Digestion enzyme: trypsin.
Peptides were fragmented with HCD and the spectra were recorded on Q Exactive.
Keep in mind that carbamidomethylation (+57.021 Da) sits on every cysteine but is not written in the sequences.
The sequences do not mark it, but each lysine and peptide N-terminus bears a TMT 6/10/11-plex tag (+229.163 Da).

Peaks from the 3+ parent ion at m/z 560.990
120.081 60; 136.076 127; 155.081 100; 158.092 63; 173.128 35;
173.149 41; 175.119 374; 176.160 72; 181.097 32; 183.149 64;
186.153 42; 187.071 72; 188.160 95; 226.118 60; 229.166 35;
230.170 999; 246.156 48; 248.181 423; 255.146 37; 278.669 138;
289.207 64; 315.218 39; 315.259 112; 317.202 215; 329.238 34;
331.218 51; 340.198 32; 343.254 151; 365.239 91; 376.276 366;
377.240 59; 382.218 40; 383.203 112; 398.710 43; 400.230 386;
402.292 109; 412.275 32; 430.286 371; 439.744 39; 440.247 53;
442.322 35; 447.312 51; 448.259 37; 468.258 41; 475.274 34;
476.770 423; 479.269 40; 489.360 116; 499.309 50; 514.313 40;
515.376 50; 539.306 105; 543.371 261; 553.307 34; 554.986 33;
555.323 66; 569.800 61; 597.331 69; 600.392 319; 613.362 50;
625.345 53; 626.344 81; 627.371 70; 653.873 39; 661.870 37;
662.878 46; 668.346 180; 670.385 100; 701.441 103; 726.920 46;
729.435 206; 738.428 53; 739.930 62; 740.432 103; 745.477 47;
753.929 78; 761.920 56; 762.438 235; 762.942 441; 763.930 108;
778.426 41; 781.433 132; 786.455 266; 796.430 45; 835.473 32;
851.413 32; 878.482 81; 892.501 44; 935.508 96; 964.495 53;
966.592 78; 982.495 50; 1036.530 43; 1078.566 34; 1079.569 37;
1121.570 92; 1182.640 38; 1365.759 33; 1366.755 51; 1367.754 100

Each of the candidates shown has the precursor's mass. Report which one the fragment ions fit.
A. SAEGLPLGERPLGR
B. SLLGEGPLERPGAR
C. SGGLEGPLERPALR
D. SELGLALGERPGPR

Answer: B (SLLGEGPLERPGAR).

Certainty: 99%
Peak annotations: y1 = 175.119, y2 = 246.156, y4 = 400.230, y5^2 = 278.669, y8^2 = 448.259, y9^2 = 476.770, y11^2 = 569.800, y12^2 = 626.344, b1 = 317.202, b2 = 430.286, b3 = 543.371, b4 = 600.392, b5 = 729.435, b6 = 786.455, b13^2 = 753.929, y1-NH3 = 158.092, y4-H2O = 382.218, y4-NH3 = 383.203, y5-NH3 = 539.306, y6-NH3 = 668.346, y7-NH3 = 781.433, y8-NH3 = 878.482, y8-NH3^2 = 439.744, y9-NH3 = 935.508, y9-NH3^2 = 468.258, y11-NH3 = 1121.570, b2-H2O = 412.275, a1 = 289.207, a2 = 402.292, a3 = 515.376, a5 = 701.441, parent-H2O^3 = 554.986, int. GP = 155.081, int. GE = 187.071, int. PGA = 226.118, cleaved tag = 230.170, parent-H2O^3 isotope = 555.323